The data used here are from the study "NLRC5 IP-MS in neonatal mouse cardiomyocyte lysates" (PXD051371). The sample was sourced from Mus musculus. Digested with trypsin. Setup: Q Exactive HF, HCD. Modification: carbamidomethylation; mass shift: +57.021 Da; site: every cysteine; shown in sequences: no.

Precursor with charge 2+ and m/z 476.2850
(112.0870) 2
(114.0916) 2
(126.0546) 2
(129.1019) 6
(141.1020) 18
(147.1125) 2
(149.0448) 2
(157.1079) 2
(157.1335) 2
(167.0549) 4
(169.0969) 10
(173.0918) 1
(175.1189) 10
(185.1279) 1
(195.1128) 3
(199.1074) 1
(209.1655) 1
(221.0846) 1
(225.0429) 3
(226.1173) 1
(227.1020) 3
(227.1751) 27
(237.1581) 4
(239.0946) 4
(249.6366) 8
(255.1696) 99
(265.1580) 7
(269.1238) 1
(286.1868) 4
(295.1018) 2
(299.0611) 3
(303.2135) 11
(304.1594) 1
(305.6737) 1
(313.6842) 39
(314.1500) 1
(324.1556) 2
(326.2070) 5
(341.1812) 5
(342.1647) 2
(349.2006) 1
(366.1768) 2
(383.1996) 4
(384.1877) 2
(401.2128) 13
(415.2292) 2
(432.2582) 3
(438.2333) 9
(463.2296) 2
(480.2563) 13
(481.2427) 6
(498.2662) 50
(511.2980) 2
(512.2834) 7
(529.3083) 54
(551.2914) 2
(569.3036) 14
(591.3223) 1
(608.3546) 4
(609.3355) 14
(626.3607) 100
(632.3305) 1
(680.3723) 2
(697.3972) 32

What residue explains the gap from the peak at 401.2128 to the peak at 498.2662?
The spacing comes out at 97.0534. That corresponds to proline (P), residue mass 97.0528.

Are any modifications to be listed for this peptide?
No.

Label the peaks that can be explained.
175.12 y1 +R, 304.16 y2 +E, 401.21 y3 +P, 498.27 y4 +P, 249.64 y4^2, 227.18 b2 +LL, 157.11 y1-H2O, 383.20 y3-H2O, 384.19 y3-NH3, 480.26 y4-H2O, 481.24 y4-NH3, 209.17 b2-H2O, 324.16 PPE internal, 112.09 imm. R-NH3

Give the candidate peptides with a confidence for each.
1) LLQVPPER, very strong, 98%

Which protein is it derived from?
Myosin XVB (Myo15b, I7HPW8), residues 960 to 967.